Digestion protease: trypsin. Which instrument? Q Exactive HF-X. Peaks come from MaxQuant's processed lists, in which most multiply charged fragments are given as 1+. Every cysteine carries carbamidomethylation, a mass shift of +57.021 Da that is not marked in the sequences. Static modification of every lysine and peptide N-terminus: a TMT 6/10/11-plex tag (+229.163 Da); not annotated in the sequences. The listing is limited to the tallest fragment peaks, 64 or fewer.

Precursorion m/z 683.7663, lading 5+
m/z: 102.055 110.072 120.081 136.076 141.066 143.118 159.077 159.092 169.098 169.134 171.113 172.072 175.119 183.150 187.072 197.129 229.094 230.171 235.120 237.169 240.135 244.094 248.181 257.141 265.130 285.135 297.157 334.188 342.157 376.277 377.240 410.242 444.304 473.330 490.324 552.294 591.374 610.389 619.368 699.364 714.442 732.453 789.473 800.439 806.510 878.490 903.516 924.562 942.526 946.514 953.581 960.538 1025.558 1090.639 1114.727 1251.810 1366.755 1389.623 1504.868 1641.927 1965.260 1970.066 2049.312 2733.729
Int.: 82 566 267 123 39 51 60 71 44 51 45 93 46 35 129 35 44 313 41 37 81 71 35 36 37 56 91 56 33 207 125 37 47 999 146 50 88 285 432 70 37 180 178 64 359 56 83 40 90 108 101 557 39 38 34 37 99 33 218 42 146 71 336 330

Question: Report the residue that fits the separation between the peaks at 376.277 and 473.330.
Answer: A residue mass of 97.053, that of proline (P), matches the observed gap of 97.053.

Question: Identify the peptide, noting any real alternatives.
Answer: FLELGNGLGEGEGPSSHPLGFHFPVHPK
Certainty: firm, 99%

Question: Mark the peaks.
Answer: 102.055 imm. E, 110.072 imm. H, 120.081 imm. F, 143.118 internal LG-CO, 159.077 internal GE-CO, 169.134 internal PV-CO, 171.113 internal LG, 172.072 internal GN, 187.072 internal GE, 197.129 internal PV, 229.094 internal GNG, 230.171 tag ion, 235.120 internal HP, 237.169 y(2)^2, 244.094 internal GEG, 257.141 internal FH-CO, 285.135 internal FH, 334.188 internal PVH, 342.157 internal GFH, 376.277 y(1), 377.240 b(1), 473.330 y(2), 490.324 b(2), 552.294 internal PLGFH, 591.374 a(3), 610.389 y(3), 619.368 b(3), 699.364 internal PLGFHF, 714.442 b(4)-H2O, 732.453 b(4), 789.473 b(5), 806.510 y(5), 903.516 b(6), 942.526 b(7)-H2O, 953.581 y(6), 960.538 b(7), 1090.639 y(7), 1504.868 y(11), 1641.927 y(12), 1970.066 y(16)

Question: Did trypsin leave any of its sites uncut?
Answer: Zero.